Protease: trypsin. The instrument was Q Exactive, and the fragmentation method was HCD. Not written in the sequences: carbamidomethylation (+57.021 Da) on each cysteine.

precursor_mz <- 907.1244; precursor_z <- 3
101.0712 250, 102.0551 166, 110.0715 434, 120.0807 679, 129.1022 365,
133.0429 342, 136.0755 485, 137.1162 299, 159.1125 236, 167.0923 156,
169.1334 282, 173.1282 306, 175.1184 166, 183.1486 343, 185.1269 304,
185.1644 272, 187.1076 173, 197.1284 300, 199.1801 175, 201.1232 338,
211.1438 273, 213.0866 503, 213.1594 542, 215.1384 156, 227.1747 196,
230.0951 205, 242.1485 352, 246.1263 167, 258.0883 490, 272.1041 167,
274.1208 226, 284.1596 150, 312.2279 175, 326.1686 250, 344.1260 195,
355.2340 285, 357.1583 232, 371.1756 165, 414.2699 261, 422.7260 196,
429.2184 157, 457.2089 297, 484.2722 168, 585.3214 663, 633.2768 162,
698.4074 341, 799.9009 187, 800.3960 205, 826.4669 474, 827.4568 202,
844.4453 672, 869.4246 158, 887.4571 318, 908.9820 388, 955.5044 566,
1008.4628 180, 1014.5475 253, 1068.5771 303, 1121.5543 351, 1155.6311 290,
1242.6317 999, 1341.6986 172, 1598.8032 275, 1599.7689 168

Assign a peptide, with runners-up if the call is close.
1. LPDMLK[Label:13C(6)15N(2)]DHYPCVSSLEQLTELGR[Label:13C(6)15N(4)]	99%

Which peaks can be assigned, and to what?
y(11) (1242.6317), y(5) (585.3214), y(8) (955.5044), internal-PD (213.0866), internal-PC (258.0883), imm Y (136.0755), y(7) (826.4669), imm H (110.0715), y(2) (242.1485), b(9) (1121.5543), a(2) (183.1486), imm C(cam) (133.0429), y(6) (698.4074), internal-SL (201.1232), internal-SL-CO (173.1282), y(1) (185.1269), y(9) (1068.5771), internal-LT-H2O (197.1284), b(4) (457.2089), y(10) (1155.6311), y(3) (355.2340), y(14) (1598.8032), b(2) (211.1438), imm Q (101.0712), b(3) (326.1686), internal-VS-CO (159.1125), internal-PCV (357.1583), internal-PC-CO (230.0951), y(14) 2+ isotope (800.3960), internal-PDM (344.1260), y(14) 2+ (799.9009), internal-VS (187.1076), y(12) (1341.6986), y(4) (484.2722), imm E (102.0551), y(22) 3+ (869.4246), a(4) (429.2184), internal-LT (215.1384), y(5)-H2O 2+ (284.1596)